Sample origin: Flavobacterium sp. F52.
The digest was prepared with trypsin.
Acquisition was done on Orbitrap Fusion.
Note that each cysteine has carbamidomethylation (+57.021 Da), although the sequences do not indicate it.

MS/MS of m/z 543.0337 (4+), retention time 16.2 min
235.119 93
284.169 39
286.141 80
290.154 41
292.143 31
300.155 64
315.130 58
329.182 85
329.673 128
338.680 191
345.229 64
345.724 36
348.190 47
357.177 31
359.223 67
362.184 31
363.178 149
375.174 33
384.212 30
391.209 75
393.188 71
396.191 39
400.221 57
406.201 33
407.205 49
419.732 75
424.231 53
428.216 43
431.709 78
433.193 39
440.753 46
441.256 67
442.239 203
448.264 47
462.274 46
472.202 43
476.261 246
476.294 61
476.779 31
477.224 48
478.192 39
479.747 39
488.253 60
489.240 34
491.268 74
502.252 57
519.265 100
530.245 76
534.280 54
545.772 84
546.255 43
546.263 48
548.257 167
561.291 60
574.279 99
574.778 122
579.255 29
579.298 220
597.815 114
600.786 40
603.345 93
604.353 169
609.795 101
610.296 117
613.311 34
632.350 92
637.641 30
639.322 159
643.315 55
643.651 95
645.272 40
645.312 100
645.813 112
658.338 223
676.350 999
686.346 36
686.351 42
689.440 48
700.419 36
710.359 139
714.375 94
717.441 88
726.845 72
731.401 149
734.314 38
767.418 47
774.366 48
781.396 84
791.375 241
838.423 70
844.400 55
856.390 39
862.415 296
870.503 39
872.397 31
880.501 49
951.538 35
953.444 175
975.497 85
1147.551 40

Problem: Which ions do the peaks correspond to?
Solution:
284.169: y2+ +HK
442.239: y4+ +GT
579.298: y5+ +H
290.154: y5++
676.350: y6+ +P
338.680: y6++
791.375: y7+ +D
396.191: y7++
862.415: y8+ +A
431.709: y8++
975.497: y9+ +L
488.253: y9++
545.772: y10++ +D
1147.551: y11+ +G
574.279: y11++
609.795: y12++ +A
645.312: y13++ +A
726.845: y14++ +Y
643.315: y18+++
476.294: b4+
604.353: b5+ +Q
717.441: b6+ +I
359.223: b6++
880.501: b7+ +Y
440.753: b7++
951.538: b8+ +A
597.815: b11++ +AGD
424.231: y4-H2O+
561.291: y5-H2O+
658.338: y6-H2O+
329.673: y6-H2O++
844.400: y8-H2O+
600.786: y12-H2O++
700.419: b6-NH3+
689.440: a6+
235.119: int(PH)
286.141: int(GDL)
300.155: int(DLA)
315.130: int(AAGD)
348.190: int(IYA)
357.177: int(AGDL)
363.178: int(PHQ)
393.188: int(PHGT)
433.193: int(HGTH)
476.261: int(PHQI)
491.268: int(KPHQ)
530.245: int(PHGTH)
639.322: int(PHQIY)
710.359: int(PHQIYA)
574.778: y11++ isotope
610.296: y12++ isotope
643.651: y18+++ isotope
645.813: y13++ isotope

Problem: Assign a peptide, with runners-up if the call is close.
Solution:
#1 IKPHQIYAAGDLADPHGTHK | very strong, 99%

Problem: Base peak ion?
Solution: Ion y6+ is the peak at m/z 676.350: the last 6 residues (PHGTHK), charge 1+.

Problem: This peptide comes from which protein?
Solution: Glucosamine-6-phosphate deaminase (NU08_3673, A0A444VV10, Flavobacterium anhuiense), residues 512 to 531 (other genes whose proteins hold it: 4).